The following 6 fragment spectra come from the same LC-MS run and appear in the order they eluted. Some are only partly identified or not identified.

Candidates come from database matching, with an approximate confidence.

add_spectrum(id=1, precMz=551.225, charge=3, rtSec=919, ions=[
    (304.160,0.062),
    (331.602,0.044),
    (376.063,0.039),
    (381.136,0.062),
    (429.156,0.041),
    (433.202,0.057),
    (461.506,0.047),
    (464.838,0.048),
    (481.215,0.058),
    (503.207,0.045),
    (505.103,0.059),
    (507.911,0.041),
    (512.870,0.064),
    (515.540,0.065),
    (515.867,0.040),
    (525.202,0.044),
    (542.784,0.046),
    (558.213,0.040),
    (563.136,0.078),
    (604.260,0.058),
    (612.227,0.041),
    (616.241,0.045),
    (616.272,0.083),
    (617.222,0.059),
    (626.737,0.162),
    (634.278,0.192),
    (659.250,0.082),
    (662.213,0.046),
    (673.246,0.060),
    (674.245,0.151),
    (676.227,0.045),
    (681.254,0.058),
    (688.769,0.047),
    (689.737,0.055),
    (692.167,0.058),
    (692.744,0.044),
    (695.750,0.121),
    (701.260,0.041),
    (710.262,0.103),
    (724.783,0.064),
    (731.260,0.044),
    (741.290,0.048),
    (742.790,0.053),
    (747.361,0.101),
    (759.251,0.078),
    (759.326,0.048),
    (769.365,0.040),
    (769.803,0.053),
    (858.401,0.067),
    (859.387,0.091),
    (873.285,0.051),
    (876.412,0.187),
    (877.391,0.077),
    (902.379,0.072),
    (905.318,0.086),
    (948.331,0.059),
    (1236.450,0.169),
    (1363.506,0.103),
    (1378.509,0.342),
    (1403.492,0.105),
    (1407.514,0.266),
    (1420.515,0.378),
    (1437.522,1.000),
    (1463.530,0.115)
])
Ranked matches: no peptide assigned

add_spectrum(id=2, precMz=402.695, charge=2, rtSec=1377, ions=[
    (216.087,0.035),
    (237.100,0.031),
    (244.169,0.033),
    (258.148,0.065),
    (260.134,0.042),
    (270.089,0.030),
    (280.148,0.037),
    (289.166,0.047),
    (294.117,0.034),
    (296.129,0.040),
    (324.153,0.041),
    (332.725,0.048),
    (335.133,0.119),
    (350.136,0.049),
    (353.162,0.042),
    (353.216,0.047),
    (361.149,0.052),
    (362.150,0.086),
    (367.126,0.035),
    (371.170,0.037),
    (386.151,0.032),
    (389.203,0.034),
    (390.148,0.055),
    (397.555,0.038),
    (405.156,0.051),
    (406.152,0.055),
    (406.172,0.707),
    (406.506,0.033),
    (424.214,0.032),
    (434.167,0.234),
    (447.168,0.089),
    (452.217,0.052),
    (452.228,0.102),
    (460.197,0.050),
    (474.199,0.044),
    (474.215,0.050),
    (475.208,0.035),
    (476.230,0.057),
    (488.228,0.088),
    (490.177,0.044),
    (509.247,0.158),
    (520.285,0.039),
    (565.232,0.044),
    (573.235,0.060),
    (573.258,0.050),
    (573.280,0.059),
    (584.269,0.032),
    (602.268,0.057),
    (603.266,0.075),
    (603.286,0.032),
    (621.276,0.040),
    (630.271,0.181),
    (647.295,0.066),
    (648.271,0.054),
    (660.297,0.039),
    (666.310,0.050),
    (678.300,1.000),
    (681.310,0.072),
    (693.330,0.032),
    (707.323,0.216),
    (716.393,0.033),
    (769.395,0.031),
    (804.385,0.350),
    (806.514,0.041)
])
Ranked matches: {"ASHGYGGR": "likely"}
Annotated peaks: y3 (289.166) | y4 (452.228) | y5 (509.247) | b4 (353.162) | b6 (573.235) | b7 (630.271) | parent (804.385)

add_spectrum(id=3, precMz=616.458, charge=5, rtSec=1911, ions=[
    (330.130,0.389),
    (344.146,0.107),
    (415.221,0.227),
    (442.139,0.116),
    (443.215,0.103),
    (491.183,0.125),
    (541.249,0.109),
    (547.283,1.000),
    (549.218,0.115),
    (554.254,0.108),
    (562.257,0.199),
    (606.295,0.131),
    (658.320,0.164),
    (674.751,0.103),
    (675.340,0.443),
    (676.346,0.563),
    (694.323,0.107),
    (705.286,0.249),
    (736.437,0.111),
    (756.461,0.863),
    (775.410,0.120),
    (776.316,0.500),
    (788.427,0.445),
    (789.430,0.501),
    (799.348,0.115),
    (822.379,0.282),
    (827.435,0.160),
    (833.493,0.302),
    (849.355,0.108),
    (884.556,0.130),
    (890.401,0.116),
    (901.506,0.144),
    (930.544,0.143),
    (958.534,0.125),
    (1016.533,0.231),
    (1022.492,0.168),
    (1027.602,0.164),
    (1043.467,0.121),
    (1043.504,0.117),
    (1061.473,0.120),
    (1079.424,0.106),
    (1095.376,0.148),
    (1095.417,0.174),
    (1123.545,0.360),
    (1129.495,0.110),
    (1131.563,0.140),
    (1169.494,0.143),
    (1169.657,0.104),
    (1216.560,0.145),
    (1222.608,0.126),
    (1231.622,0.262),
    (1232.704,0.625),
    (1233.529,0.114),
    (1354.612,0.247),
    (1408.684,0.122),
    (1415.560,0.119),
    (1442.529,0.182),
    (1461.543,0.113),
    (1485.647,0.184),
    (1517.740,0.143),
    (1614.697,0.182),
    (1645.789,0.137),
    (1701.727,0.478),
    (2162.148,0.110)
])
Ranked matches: not identified

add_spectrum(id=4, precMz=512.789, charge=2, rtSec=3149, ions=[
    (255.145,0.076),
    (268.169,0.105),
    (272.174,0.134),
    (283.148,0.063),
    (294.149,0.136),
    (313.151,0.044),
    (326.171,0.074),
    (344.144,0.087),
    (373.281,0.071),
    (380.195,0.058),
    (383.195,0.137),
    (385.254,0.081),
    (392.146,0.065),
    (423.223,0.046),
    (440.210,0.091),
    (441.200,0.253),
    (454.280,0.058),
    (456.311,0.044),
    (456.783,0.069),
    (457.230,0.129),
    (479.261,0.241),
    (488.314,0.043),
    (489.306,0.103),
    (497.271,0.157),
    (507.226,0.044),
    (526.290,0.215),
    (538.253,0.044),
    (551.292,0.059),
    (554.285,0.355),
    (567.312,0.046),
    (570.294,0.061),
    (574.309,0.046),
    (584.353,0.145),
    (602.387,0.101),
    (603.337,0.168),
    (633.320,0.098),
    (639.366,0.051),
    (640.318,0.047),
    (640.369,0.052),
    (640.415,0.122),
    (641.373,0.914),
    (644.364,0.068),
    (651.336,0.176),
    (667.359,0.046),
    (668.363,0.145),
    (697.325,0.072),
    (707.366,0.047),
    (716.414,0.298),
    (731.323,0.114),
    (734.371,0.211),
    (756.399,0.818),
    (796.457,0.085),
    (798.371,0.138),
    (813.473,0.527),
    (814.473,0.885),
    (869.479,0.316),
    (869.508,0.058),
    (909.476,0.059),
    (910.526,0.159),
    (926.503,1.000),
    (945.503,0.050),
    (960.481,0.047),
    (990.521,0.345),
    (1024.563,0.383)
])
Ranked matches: {"NPPIDDLIK": "probable"}
Annotated peaks: y3 (373.281) | y4 (488.314) | y5 (603.337) | y6 (716.414) | y7 (813.473) | y8 (910.526) | parent (1024.563)

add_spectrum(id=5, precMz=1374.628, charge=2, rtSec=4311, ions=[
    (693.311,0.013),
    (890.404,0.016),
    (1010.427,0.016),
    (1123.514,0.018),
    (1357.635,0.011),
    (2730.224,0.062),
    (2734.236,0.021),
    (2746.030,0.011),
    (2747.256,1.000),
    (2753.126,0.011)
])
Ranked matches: no peptide assigned

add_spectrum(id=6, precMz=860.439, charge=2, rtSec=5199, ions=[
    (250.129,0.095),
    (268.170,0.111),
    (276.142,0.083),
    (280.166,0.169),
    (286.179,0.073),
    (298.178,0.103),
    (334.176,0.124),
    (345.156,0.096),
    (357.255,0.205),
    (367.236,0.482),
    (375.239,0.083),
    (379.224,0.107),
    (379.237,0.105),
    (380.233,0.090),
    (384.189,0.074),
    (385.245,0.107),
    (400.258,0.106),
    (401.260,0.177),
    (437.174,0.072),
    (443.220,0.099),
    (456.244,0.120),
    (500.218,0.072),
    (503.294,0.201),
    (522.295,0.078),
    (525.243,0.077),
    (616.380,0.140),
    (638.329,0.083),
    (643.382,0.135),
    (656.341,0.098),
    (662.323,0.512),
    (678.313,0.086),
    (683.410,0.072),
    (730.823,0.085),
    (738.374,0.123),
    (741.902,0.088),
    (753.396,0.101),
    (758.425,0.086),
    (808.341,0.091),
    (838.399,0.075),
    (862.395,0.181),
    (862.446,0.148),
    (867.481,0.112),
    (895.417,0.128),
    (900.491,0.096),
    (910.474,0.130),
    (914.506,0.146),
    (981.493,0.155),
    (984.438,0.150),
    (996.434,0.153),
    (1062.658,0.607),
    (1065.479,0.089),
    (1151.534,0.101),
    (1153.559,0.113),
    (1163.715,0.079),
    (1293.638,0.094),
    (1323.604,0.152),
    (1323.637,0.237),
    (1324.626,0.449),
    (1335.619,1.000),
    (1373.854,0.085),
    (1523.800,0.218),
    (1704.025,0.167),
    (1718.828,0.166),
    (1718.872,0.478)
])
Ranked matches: no peptide assigned

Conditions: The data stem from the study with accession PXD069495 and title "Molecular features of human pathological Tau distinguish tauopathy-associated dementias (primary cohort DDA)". In terms of species, the sample is from Homo sapiens. Sample conditions: material: cerebral cortex; clinical group: chronic traumatic encephalopathy; extract: sarkosyl-insoluble fraction. Digestion of the proteins employed trypsin. Acquisition instrument: timsTOF Pro.